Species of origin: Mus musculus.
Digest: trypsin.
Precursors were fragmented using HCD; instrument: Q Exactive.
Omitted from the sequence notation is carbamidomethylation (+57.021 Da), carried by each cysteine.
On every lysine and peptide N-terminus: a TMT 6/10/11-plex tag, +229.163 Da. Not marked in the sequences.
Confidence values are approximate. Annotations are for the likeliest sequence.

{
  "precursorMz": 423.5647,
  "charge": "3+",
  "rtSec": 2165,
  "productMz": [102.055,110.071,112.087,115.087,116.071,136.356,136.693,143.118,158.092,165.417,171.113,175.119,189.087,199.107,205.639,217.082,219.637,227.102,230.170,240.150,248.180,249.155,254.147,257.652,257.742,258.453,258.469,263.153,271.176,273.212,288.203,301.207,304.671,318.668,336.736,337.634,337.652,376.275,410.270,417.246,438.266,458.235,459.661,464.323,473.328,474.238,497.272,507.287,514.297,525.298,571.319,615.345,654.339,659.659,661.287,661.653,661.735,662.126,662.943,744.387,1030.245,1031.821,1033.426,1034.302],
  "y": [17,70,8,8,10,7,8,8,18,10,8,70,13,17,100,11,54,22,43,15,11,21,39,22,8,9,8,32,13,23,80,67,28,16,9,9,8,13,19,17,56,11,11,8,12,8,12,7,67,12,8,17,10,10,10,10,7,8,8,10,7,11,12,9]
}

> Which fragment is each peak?
y1 +R (175.119); y2 +I (288.203); y3 +E (417.246); y4 +P (514.297); y4^2 (257.652); y5 +T (615.345); y6 +E (744.387); b1 +A (301.207); b2 +H (438.266); b2^2 (219.637); b3 +S (525.298); b3^2 (263.153); b4 +E (654.339); y1-NH3 (158.092); y2-NH3 (271.176); y4-NH3 (497.272); b3-H2O (507.287); b3-H2O^2 (254.147); b4-H2O^2 (318.668); a1 (273.212); a2 (410.270); internal TP-CO (171.113); internal SE-CO (189.087); internal TP (199.107); internal SE (217.082); internal PE (227.102); imm E (102.055); imm H (110.071); imm R-NH3 (112.087); cleaved tag (230.170)

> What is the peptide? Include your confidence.
AHSETPEIR [0.99]

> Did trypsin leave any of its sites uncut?
There are none.

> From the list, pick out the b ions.
b1, b2, b3 and b4.